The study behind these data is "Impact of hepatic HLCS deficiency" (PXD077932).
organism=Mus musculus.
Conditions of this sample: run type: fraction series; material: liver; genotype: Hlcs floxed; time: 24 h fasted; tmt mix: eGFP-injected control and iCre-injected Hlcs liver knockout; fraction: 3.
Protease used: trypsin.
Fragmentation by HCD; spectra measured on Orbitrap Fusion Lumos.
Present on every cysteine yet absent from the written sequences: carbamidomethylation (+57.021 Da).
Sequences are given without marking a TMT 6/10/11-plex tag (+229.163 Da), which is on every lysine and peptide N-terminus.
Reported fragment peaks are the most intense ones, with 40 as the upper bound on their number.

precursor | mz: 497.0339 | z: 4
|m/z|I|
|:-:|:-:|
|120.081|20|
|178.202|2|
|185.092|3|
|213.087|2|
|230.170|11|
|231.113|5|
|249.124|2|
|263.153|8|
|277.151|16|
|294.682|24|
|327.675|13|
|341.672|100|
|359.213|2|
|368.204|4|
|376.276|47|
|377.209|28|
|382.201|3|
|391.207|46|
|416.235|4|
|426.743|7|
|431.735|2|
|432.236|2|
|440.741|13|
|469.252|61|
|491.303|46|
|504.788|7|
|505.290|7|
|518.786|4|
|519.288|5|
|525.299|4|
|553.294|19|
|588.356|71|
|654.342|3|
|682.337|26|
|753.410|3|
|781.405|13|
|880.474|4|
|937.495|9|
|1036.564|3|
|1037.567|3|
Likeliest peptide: EGHEVVGVFTIPDK, high, 99%
Elemental formula: C85[13C]8H147N19[15N]2O26
Monoisotopic mass: 1984.1035 Da
Error: +1.5 ppm
Explained intensity: 88%
Order not fixed by the main ion series: F9-I11
Fragment assignments: 120.081 immonium F | 185.092 PD-CO internal | 213.087 PD internal | 230.170 tag ion | 231.113 FT-H2O internal | 249.124 FT internal | 277.151 b(3)²⁺ | 294.682 y(3)²⁺ | 341.672 b(4)²⁺ | 359.213 b(1) | 376.276 y(1) | 382.201 b(5)-H2O²⁺ | 391.207 b(5)²⁺ | 416.235 b(2) | 431.735 b(6)-H2O²⁺ | 440.741 b(6)²⁺ | 469.252 b(7)²⁺ | 491.303 y(2) | 518.786 b(8)²⁺ | 519.288 b(8)²⁺+i | 525.299 a(3) | 553.294 b(3) | 588.356 y(3) | 654.342 a(4) | 682.337 b(4) | 753.410 a(5) | 781.405 b(5) | 880.474 b(6) | 937.495 b(7) | 1036.564 b(8) | 1037.567 b(8)+i